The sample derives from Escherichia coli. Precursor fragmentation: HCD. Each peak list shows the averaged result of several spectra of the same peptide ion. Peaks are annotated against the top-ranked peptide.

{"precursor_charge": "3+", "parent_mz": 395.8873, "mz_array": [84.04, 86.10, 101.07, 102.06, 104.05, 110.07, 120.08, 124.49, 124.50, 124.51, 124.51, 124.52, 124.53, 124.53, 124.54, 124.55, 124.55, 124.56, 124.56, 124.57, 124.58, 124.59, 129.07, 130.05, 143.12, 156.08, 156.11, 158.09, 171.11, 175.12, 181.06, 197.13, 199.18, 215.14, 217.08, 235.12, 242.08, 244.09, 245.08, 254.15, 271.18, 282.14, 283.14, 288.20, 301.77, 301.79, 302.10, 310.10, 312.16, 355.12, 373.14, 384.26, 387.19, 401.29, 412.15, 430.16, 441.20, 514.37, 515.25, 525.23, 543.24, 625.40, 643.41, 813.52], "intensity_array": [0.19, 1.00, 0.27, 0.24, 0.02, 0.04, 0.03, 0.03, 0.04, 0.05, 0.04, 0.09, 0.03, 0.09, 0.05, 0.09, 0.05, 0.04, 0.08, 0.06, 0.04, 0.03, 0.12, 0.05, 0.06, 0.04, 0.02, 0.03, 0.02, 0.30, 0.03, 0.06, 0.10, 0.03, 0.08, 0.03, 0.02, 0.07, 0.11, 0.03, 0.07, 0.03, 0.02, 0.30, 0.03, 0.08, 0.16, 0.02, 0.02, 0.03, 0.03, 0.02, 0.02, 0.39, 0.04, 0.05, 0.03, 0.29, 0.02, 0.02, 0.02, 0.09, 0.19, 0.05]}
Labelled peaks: {"y1": 175.12, "y2": 288.20, "y3": 401.29, "y4": 514.37, "y5": 643.41, "y7": 813.52, "b2": 129.07, "b3": 244.09, "b4": 373.14, "b5": 430.16, "b6": 543.24, "y1-NH3": 158.09, "y2-NH3": 271.18, "y3-NH3": 384.26, "y5-H2O": 625.40, "b4-H2O": 355.12, "b5-H2O": 412.15, "b6-H2O": 525.23, "a2": 101.07, "a6": 515.25, "int GI-CO": 143.12, "int GI": 171.11, "int DE-CO": 217.08, "int DE": 245.08, "int DEG": 302.10, "Imm-E-H2O": 84.04, "Imm-L/I": 86.10, "Imm-E": 102.06}
Proposed peptide: GADEGIELLIR
Probability correct: 0.99
Competing matches: n/a
Modified residues: none; Molecular formula: C51H88N14O18; Share of listed intensity explained: 73%; Backbone bonds with an ion: 9 of 10